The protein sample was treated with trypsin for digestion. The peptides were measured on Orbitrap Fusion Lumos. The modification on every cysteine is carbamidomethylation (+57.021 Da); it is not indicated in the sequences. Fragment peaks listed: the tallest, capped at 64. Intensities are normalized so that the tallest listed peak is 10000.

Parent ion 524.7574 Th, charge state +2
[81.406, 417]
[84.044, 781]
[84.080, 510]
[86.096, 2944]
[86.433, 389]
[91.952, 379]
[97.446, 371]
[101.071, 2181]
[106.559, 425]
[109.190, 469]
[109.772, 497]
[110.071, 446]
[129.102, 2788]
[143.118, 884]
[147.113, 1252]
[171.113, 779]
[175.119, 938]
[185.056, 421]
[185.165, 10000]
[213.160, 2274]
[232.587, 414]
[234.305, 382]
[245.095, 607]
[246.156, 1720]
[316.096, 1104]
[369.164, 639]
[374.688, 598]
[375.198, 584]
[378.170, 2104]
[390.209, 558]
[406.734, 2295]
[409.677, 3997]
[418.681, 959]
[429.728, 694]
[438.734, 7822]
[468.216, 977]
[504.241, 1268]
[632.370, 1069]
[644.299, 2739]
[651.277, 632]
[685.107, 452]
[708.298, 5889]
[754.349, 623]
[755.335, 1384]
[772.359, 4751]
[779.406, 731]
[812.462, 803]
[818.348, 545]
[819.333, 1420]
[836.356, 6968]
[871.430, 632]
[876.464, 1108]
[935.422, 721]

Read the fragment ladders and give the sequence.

Neutral mass 1047.500 Da (precursor m/z 524.7574, 2+).

y series, read from the C-terminus, starting from water plus a proton (19.018):
y1 175.119: +156.101 = R
y2 246.156: +71.037 = A
y3 375.198: +129.042 = E
y4 504.241: +129.043 = E
y5 651.277: +147.036 = M(+15.99)
y6 708.298: +57.021 = G
y7 836.356: +128.058 = Q
y8 935.422: +99.066 = V
What remains between the final y ion and the whole peptide (MH+)? 113.09 = L/I

It matches LVQGM(ox)EEAR, which is 1047.502 Da by calculation. The mass differences alone cannot distinguish L from I.

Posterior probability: 0.99
Assignments:
185.165 → a2
836.356 → y7
708.298 → y6
772.359 → y7-CH4SO
409.677 → y7-H2O++
86.096 → imm L/I
644.299 → y6-CH4SO
213.160 → b2
101.071 → imm Q
246.156 → y2
819.333 → y7-NH3
504.241 → y4
468.216 → y8++
418.681 → y7++
175.119 → y1
84.044 → imm E-H2O
935.422 → y8
871.430 → y8-CH4SO
651.277 → y5
375.198 → y3
818.348 → y7-H2O